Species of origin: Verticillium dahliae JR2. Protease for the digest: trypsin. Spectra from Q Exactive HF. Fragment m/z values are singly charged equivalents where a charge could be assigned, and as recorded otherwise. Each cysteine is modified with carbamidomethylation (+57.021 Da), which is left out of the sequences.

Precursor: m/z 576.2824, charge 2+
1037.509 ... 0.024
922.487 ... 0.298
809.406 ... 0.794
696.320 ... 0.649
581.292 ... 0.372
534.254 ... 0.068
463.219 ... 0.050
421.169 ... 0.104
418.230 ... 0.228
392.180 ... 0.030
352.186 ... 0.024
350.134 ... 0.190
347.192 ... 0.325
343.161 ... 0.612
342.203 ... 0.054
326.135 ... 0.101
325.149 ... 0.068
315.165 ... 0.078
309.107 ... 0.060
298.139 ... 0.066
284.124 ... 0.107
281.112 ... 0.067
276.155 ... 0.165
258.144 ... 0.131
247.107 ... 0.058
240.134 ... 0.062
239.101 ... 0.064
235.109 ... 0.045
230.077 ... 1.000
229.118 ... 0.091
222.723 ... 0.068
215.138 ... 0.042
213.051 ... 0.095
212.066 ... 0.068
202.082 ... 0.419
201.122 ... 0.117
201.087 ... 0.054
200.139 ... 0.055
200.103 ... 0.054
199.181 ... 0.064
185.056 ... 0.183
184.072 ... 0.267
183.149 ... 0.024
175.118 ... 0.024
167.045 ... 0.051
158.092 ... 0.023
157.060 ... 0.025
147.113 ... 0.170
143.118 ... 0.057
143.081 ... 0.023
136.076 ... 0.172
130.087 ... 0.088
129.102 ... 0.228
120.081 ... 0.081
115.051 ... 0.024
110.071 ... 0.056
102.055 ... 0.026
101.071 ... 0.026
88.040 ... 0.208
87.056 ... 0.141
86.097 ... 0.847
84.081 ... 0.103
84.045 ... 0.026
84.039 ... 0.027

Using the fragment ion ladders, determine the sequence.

Precursor neutral mass is 1150.550 Da (m/z 576.2824, charge state 2+).

y series, reading in from the C-terminus, initial value water plus a proton (19.018):
y1 147.113: +128.095 = K
y2 276.155: +129.042 = E
y3 347.192: +71.037 = A
y4 418.230: +71.038 = A
y5 581.292: +163.062 = Y
y6 696.320: +115.028 = D
y7 809.406: +113.086 = L/I
y8 922.487: +113.081 = L/I
y9 1037.509: +115.022 = D
Gap from the last y ion to MH+: 114.05 = N

b series, read from the N-terminus, beginning at a proton (1.007):
b2 230.077: +229.070 = maybe D + N; order not shown
b3 343.161: +113.084 = L/I

The peptide that matches is NDLLDYAAEK, with a calculated mass of 1150.551 Da. The mass differences alone cannot distinguish L from I.

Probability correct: 0.99
Annotated peaks:
  230.08 b2
  86.10 imm. L/I
  809.41 y7
  696.32 y6
  343.16 b3
  202.08 a2
  581.29 y5
  347.19 y3
  922.49 y8
  418.23 y4
  129.10 y1-H2O
  88.04 imm. D
  350.13 internal DYA
  136.08 imm. Y
  147.11 y1
  276.16 y2
  87.06 a1
  258.14 y2-H2O
  201.12 internal DL-CO
  421.17 internal DYAA
  84.08 imm. K-NH3
  326.14 b3-NH3
  213.05 b2-NH3
  229.12 internal DL
  130.09 y1-NH3
  315.17 a3
  325.15 b3-H2O
  212.07 b2-H2O
  342.20 internal DLL
  201.09 internal AE
  463.22 internal LDYA
  235.11 internal YA
  392.18 internal LDY
  102.06 imm. E
  84.05 imm. E-H2O
  1037.51 y9
  143.08 internal AA